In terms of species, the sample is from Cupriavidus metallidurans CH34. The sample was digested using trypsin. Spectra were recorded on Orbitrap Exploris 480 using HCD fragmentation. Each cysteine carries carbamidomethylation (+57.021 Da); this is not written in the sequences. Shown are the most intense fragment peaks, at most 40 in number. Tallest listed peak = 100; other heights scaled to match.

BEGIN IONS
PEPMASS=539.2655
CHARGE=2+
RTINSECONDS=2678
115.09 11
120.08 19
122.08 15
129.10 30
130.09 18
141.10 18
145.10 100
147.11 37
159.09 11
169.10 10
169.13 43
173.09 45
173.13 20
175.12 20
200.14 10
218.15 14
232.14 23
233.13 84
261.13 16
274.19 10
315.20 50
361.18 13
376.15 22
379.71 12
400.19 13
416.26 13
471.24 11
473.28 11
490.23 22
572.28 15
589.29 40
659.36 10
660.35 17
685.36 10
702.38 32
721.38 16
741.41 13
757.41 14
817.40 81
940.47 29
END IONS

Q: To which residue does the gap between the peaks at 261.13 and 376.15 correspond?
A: Measured gap 115.02 versus residue mass 115.03: a match to aspartate (D).

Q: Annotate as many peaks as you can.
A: 233.13 (a2), 817.40 (y7), 589.29 (y5), 702.38 (y6), 232.14 (y2), 490.23 (y4), 376.15 (b3), 175.12 (y1), 261.13 (b2), 361.18 (y3), 685.36 (y6-NH3)

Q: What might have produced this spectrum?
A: M(ox)IDIVEEGR
Estimated confidence: very high
Next best: none

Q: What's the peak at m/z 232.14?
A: Peak m/z 232.14 -> y2: the last 2 residues (GR), charge 1+.